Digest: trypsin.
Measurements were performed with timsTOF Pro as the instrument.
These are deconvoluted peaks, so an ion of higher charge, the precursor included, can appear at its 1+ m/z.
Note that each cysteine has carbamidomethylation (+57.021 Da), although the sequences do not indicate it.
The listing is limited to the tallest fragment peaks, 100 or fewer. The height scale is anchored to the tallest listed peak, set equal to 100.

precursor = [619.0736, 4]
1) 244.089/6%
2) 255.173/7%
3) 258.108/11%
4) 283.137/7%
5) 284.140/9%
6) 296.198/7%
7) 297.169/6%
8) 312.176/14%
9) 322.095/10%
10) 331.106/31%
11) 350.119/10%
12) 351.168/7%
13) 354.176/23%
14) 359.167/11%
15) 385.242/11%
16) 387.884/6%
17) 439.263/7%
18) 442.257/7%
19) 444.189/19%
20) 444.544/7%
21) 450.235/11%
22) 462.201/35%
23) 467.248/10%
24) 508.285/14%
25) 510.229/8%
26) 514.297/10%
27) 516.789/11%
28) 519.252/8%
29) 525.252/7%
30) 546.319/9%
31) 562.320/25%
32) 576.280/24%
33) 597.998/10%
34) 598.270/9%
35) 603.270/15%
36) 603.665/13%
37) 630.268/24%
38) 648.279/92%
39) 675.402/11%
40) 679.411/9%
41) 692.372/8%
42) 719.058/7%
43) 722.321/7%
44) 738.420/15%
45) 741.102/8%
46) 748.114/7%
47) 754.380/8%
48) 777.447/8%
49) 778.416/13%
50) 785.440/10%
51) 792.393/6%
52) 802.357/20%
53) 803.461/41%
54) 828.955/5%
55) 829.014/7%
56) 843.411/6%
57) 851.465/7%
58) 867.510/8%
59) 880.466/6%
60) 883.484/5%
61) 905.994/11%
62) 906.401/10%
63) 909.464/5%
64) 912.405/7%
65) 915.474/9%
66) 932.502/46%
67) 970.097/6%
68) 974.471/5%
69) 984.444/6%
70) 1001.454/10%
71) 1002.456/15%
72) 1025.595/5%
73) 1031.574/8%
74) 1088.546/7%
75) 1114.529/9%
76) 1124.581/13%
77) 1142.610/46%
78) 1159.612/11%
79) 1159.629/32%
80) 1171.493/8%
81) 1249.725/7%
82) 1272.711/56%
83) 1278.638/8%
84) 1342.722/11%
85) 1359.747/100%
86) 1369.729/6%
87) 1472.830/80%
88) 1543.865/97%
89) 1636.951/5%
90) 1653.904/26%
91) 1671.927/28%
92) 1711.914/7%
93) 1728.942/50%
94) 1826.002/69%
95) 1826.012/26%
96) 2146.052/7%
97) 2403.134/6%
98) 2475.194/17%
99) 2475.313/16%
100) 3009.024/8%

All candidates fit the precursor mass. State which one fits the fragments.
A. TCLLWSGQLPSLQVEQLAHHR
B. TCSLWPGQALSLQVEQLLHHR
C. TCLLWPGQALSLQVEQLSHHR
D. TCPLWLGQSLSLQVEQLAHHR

TCSLWPGQALSLQVEQLLHHR, candidate B.

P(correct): 99%
Interpreted peaks:
312.176	y2
562.320	y4
675.402	y5
803.461	y6
932.502	y7
1031.574	y8
1159.629	y9
1272.711	y10
1359.747	y11
1472.830	y12
1543.865	y13
1671.927	y14
1728.942	y15
1826.002	y16
462.201	b4
648.279	b5
802.357	b7
1001.454	b9
1114.529	b10
915.474	y7-NH3
1142.610	y9-NH3
1342.722	y11-NH3
1653.904	y14-H2O
1711.914	y15-NH3
331.106	b3-H2O
444.189	b4-H2O
630.268	b5-H2O
912.405	b8-H2O
258.108	internal-EQ
283.137	internal-PGQ
284.140	internal-WP
354.176	internal-PGQA
385.242	internal-ALSL